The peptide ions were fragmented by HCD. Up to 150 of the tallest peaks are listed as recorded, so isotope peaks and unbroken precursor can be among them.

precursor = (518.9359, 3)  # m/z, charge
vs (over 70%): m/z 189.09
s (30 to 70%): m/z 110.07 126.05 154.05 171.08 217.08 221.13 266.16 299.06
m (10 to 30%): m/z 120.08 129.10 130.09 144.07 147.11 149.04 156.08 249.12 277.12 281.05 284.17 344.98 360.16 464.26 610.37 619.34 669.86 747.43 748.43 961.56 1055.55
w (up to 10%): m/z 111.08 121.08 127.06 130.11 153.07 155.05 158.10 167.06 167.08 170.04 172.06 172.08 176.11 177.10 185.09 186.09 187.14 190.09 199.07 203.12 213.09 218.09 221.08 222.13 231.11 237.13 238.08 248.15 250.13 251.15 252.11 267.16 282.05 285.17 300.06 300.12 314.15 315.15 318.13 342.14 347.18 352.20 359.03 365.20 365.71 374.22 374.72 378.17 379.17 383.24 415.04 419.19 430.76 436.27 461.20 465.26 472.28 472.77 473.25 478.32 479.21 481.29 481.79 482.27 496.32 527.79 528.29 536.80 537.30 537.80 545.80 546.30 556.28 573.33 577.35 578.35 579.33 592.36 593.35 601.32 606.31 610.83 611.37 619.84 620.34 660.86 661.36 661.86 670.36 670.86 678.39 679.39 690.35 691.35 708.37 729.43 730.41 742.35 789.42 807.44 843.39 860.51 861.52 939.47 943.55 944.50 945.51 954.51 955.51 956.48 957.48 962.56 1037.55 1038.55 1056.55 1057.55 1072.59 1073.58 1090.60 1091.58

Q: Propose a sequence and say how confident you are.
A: SETFETLHNLVHK (0.99)

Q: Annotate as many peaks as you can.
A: 110.07 H immonium, 111.08 H immonium M+1, 120.08 F immonium, 121.08 F immonium M+1, 129.10 y1-H2O+, 130.09 y1-NH3+, 130.11 y1-H2O+ M+1, 147.11 y1+, 189.09 a2+, 190.09 a2+ M+1, 199.07 b2-H2O+, 217.08 b2+, 218.09 b2+ M+1, 266.16 y2-H2O+, 267.16 y2-H2O+ M+1, 284.17 y2+, 285.17 y2+ M+1, 300.12 b3-H2O+, 318.13 b3+, 352.20 internal-TLH, 360.16 internal-ETF-H2O, 374.22 y6++, 374.72 y6++ M+1, 378.17 internal-ETF, 379.17 internal-ETF M+1, 383.24 y3+, 430.76 y7++, 464.26 internal-HNLV, 472.28 y8-H2O++, 472.77 y8-NH3++, 478.32 y4-H2O+, 479.21 internal-TFET, 496.32 y4+, 536.80 y9-H2O++, 537.30 y9-H2O++ M+1, 537.80 y9-H2O++ M+2, 545.80 y9++, 610.37 y5+, 611.37 y5+ M+1, 619.34 y10++, 619.84 y10++ M+1, 620.34 y10++ M+2, 660.86 y11-H2O++, 661.36 y11-H2O++ M+1, 661.86 y11-H2O++ M+2, 669.86 y11++, 670.36 y11++ M+1, 670.86 y11++ M+2, 747.43 y6+, 748.43 y6+ M+1, 860.51 y7+, 861.52 y7+ M+1, 943.55 y8-H2O+, 961.56 y8+, 962.56 y8+ M+1, 1072.59 y9-H2O+, 1073.58 y9-NH3+, 1090.60 y9+

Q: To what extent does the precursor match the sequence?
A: Since the calculated m/z is 518.9352, the error works out to +1.3 ppm.